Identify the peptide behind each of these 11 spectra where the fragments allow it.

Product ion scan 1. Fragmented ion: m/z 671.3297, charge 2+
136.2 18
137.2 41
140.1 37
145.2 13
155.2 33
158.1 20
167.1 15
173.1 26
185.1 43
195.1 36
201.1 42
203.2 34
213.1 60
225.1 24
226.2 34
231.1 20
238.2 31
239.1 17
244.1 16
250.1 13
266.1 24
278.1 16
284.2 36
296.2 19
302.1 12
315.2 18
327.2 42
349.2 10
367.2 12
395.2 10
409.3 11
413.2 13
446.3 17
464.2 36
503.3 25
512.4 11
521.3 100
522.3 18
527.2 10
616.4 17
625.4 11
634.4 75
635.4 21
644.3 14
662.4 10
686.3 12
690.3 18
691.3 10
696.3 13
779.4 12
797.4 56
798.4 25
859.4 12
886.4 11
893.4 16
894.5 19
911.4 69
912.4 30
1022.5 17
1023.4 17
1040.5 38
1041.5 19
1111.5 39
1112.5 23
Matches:
- ETAENYLGHTAK[+8.0142] - 0.99
Formula: C51[13C]6H88N14[15N]2O21
Calculated mass: 1340.6452 Da
Share of listed intensity explained: 64%
Bonds covered: 10 of 11
Order taken from the database: E1-T2
Ions assigned: {"155.2": "y1+", "226.2": "y2+", "327.2": "y3+", "464.2": "y4+", "521.3": "y5+", "634.4": "y6+", "797.4": "y7+", "911.4": "y8+", "1040.5": "y9+", "1111.5": "y10+", "231.1": "b2+", "302.1": "b3+", "137.2": "y1-H2O+", "446.3": "y4-H2O+", "503.3": "y5-H2O+", "616.4": "y6-H2O+", "779.4": "y7-H2O+", "893.4": "y8-H2O+", "894.5": "y8-NH3+", "213.1": "b2-H2O+", "284.2": "b3-H2O+", "413.2": "b4-H2O+", "527.2": "b5-H2O+", "690.3": "b6-H2O+", "203.2": "a2+", "662.4": "prec-H2O++", "136.2": "imm Y", "522.3": "y5+ M+1", "635.4": "y6+ M+1", "798.4": "y7+ M+1", "912.4": "y8+ M+1", "1041.5": "y9+ M+1", "1112.5": "y10+ M+1"}

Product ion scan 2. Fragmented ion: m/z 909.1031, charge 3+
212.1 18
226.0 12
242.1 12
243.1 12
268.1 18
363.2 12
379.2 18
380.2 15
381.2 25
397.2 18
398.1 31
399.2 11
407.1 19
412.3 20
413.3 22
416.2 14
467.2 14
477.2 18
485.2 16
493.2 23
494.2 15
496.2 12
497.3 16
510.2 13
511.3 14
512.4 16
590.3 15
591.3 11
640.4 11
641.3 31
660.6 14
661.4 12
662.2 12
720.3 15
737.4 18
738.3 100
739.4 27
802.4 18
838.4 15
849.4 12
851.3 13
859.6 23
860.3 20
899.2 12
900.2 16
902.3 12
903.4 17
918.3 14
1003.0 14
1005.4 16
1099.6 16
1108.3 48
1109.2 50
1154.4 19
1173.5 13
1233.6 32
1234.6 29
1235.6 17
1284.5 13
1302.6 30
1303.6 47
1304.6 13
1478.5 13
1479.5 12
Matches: no reliable match

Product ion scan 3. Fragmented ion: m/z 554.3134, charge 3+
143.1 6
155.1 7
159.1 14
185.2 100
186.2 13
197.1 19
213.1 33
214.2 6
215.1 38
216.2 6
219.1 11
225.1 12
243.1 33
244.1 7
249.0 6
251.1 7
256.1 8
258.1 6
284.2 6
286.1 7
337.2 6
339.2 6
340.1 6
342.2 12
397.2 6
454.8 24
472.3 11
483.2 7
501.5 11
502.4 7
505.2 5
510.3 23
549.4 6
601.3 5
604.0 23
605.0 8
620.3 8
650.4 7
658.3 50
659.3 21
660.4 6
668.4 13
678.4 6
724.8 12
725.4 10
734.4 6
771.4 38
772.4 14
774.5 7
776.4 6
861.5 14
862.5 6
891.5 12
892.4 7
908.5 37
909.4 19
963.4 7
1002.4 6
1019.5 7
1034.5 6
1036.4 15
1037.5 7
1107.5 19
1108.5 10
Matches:
- LVLEVAQHLGESTVR[+10.0083] - 0.99
Formula: C66[13C]6H123N17[15N]4O23
Calculated mass: 1659.9183 Da
Share of listed intensity explained: 53%
Bonds covered: 12 of 14
Order taken from the database: S12-T13, V14-R15
Ions assigned: {"284.2": "y2+", "472.3": "y4+", "601.3": "y5+", "658.3": "y6+", "771.4": "y7+", "908.5": "y8+", "454.8": "y8++", "1036.4": "y9+", "1107.5": "y10+", "604.0": "y11++", "668.4": "y12++", "724.8": "y13++", "774.5": "y14++", "213.1": "b2+", "1019.5": "y9-NH3+", "185.2": "y1+ or a2+", "659.3": "y6+ M+1", "772.4": "y7+ M+1", "909.4": "y8+ M+1", "1037.5": "y9+ M+1", "1108.5": "y10+ M+1"}

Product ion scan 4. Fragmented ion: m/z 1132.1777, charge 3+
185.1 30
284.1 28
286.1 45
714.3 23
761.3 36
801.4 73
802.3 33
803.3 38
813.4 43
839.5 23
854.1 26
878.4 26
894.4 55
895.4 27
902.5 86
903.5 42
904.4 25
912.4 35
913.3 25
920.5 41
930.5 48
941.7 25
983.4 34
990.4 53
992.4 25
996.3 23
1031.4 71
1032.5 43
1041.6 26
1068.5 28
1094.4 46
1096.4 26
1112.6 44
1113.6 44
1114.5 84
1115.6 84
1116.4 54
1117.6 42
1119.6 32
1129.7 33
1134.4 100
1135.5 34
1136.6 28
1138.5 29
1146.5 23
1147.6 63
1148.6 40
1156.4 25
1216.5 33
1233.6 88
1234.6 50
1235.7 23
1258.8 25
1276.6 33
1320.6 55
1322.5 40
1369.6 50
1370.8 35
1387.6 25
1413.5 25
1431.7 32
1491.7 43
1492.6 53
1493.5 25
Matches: unidentified

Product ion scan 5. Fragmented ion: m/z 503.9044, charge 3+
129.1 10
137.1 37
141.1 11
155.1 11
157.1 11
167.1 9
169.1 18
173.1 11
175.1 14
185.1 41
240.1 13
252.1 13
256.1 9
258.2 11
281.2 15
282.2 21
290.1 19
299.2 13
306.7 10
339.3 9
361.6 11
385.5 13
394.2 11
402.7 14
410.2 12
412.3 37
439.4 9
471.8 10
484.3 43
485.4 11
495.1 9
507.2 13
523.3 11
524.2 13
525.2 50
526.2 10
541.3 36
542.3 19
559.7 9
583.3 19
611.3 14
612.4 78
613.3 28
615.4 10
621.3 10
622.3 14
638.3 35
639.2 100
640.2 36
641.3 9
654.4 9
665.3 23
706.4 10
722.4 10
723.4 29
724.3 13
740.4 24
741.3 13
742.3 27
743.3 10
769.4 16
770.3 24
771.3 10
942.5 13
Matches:
- R[+10.0083]DQDNMQAELNR[+10.0083] - 0.99
Formula: C45[13C]12H96N14[15N]8O23S
Calculated mass: 1508.6905 Da
Share of listed intensity explained: 60%
Bonds covered: 10 of 11
Order taken from the database: R1-D2
Ions assigned: {"185.1": "y1+", "299.2": "y2+", "412.3": "y3+", "541.3": "y4+", "612.4": "y5+", "306.7": "y5++", "740.4": "y6+", "282.2": "b2+", "410.2": "b3+", "525.2": "b4+", "639.2": "b5+", "770.3": "b6+", "167.1": "y1-H2O+", "281.2": "y2-H2O+", "394.2": "y3-H2O+", "523.3": "y4-H2O+", "524.2": "y4-NH3+", "723.4": "y6-NH3+", "484.3": "y8-H2O++", "507.2": "b4-H2O+", "621.3": "b5-H2O+", "622.3": "b5-NH3+", "654.4": "b11-H2O++", "526.2": "b4+ M+1", "613.3": "y5+ M+1", "640.2": "b5+ M+1", "724.3": "y6-NH3+ M+1", "741.3": "y6+ M+1", "771.3": "b6+ M+1"}

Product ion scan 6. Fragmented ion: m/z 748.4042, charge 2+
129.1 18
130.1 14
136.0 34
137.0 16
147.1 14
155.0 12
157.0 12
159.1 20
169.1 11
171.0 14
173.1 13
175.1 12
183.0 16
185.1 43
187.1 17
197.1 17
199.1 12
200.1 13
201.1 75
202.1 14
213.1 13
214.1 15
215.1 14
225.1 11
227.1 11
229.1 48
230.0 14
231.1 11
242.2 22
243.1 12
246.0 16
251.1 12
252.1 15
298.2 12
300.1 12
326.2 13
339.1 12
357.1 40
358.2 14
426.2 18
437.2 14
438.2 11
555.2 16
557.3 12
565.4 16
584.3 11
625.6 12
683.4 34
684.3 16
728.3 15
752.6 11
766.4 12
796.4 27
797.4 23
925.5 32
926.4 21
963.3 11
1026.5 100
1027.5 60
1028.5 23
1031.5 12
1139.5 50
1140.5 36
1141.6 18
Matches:
- DLQITEIQEQLR[+10.0083] - 0.99
Formula: C57[13C]6H108N14[15N]4O23
Calculated mass: 1494.7917 Da
Share of listed intensity explained: 49%
Bonds covered: 10 of 11
Order taken from the database: D1-L2
Ions assigned: {"185.1": "y1+", "298.2": "y2+", "426.2": "y3+", "555.2": "y4+", "683.4": "y5+", "796.4": "y6+", "925.5": "y7+", "1026.5": "y8+", "1139.5": "y9+", "229.1": "b2+", "357.1": "b3+", "339.1": "b3-H2O+", "201.1": "a2+", "358.2": "b3+ M+1", "684.3": "y5+ M+1", "926.4": "y7+ M+1", "1027.5": "y8+ M+1", "1140.5": "y9+ M+1"}

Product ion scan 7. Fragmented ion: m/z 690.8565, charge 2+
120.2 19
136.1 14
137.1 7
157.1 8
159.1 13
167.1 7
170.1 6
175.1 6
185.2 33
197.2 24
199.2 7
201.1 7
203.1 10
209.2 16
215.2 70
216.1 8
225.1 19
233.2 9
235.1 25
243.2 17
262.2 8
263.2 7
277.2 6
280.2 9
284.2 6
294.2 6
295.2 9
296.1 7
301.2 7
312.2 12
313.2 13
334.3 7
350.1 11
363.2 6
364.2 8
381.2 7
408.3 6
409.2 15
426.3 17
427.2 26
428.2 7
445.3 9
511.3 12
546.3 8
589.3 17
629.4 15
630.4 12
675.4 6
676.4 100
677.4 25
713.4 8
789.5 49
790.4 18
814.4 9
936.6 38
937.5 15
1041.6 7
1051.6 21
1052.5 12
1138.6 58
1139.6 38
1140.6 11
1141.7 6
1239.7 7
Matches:
- ELSDFISYLQR[+10.0083] - 0.99
Formula: C56[13C]6H95N11[15N]4O20
Calculated mass: 1379.6960 Da
Share of listed intensity explained: 66%
Bonds covered: 9 of 10
Order taken from the database: E1-L2
Ions assigned: {"185.2": "y1+", "313.2": "y2+", "426.3": "y3+", "589.3": "y4+", "676.4": "y5+", "789.5": "y6+", "936.6": "y7+", "1051.6": "y8+", "1138.6": "y9+", "243.2": "b2+", "445.3": "b4+", "167.1": "y1-H2O+", "295.2": "y2-H2O+", "408.3": "y3-H2O+", "409.2": "y3-NH3+", "225.1": "b2-H2O+", "312.2": "b3-H2O+", "427.2": "b4-H2O+", "215.2": "a2+", "120.2": "imm F", "136.1": "imm Y", "677.4": "y5+ M+1", "790.4": "y6+ M+1", "937.5": "y7+ M+1", "1052.5": "y8+ M+1", "1139.6": "y9+ M+1"}

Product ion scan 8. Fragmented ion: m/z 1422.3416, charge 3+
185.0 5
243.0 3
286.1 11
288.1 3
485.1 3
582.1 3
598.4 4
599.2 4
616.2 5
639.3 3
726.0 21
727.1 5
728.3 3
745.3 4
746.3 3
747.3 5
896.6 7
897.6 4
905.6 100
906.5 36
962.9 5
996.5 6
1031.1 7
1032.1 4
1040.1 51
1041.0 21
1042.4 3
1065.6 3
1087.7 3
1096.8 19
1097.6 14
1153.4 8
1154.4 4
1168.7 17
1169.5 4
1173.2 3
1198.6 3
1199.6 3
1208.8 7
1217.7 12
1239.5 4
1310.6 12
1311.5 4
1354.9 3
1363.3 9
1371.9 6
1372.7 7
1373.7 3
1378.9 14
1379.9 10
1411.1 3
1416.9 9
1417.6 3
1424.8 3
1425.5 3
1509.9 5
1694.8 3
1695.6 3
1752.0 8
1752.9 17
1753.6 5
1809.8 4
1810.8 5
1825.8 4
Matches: not identified

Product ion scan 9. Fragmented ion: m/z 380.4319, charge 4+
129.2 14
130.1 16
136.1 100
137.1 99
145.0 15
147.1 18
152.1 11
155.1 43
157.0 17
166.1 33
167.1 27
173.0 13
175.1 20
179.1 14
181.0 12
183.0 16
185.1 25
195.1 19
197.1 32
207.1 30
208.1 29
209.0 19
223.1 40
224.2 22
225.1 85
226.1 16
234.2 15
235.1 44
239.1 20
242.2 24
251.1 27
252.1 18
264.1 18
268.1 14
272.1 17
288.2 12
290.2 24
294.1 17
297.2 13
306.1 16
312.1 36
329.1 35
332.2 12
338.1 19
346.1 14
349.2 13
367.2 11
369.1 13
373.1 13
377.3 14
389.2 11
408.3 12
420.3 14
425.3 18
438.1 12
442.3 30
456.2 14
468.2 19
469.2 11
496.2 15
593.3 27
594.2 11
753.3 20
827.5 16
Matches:
- FSHSGSYSSHISSK[+8.0142] - 0.99
Formula: C59[13C]6H95N17[15N]2O23
Calculated mass: 1517.6990 Da
Share of listed intensity explained: 32%
Bonds covered: 7 of 13
Order taken from the database: F1-S2, H3-Y7
Ions assigned: {"155.1": "y1+", "242.2": "y2+", "329.1": "y3+", "442.3": "y4+", "290.2": "y5++", "753.3": "y7+", "377.3": "y7++", "235.1": "b2+", "225.1": "y2-NH3+", "425.3": "y4-NH3+", "207.1": "a2+", "136.1": "imm Y"}

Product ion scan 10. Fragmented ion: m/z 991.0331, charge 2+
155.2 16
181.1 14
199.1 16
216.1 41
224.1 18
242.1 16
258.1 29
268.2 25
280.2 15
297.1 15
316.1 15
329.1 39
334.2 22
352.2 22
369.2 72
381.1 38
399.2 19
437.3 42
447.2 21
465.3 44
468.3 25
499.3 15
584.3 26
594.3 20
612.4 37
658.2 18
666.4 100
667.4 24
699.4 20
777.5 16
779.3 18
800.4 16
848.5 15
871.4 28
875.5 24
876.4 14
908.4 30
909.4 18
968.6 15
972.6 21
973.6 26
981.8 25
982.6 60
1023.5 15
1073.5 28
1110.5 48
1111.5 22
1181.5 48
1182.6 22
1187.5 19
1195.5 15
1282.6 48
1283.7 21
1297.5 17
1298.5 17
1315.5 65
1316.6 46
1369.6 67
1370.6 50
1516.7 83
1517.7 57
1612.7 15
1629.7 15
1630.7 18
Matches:
- K[+8.0142]SQIFSTASDNQPTVTIK[+8.0142] - 0.99
Formula: C73[13C]12H141N19[15N]4O30
Calculated mass: 1980.0499 Da
Share of listed intensity explained: 70%
Bonds covered: 15 of 17
Order taken from the database: K1-S2, P13-T14
Ions assigned: {"155.2": "y1+", "268.2": "y2+", "369.2": "y3+", "468.3": "y4+", "666.4": "y6+", "908.4": "y8+", "1023.5": "y9+", "1110.5": "y10+", "1181.5": "y11+", "1282.6": "y12+", "1369.6": "y13+", "1516.7": "y14+", "1629.7": "y15+", "224.1": "b2+", "352.2": "b3+", "465.3": "b4+", "612.4": "b5+", "699.4": "b6+", "800.4": "b7+", "871.4": "b8+", "1073.5": "b10+", "1187.5": "b11+", "1315.5": "b12+", "1612.7": "b15+", "334.2": "b3-H2O+", "447.2": "b4-H2O+", "1298.5": "b12-NH3+", "584.3": "a5+", "594.3": "b5-H2O+ or b11++", "981.8": "prec-H2O++", "667.4": "y6+ M+1", "909.4": "y8+ M+1", "1111.5": "y10+ M+1", "1182.6": "y11+ M+1", "1283.7": "y12+ M+1", "1316.6": "b12+ M+1", "1370.6": "y13+ M+1", "1517.7": "y14+ M+1", "1630.7": "y15+ M+1"}

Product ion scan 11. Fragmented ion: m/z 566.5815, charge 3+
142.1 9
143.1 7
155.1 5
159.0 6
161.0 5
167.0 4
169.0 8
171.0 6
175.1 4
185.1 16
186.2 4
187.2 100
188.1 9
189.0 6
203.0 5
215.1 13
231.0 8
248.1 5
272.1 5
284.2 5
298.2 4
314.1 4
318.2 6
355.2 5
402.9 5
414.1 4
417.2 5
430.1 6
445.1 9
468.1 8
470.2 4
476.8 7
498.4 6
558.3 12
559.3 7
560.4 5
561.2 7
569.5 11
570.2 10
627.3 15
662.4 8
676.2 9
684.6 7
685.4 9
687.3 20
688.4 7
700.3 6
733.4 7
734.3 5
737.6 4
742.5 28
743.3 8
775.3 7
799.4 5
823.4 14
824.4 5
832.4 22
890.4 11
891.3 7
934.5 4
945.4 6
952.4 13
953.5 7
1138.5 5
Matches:
- DVDDDGEEK[+8.0142]ELMER[+10.0083] - 0.99
Formula: C54[13C]12H106N12[15N]6O31S
Calculated mass: 1696.7217 Da
Share of listed intensity explained: 49%
Bonds covered: 8 of 13
Order taken from the database: D1-V2, G6-E7, L11-M12
Ions assigned: {"185.1": "y1+", "314.1": "y2+", "558.3": "y4+", "687.3": "y5+", "823.4": "y6+", "952.4": "y7+", "476.8": "y7++", "1138.5": "y9+", "569.5": "y9++", "742.5": "y12++", "215.1": "b2+", "934.5": "y7-H2O+", "187.2": "a2+", "445.1": "y3+ or b4+", "627.3": "b11++ or y10++", "688.4": "y5+ M+1", "824.4": "y6+ M+1", "953.5": "y7+ M+1"}

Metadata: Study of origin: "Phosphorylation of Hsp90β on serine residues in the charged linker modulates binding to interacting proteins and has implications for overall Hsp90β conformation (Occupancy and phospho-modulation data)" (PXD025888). The sample analysed here came from Homo sapiens. The instrument used was Orbitrap Fusion. The fragment scans are low resolution (about ±0.5 m/z).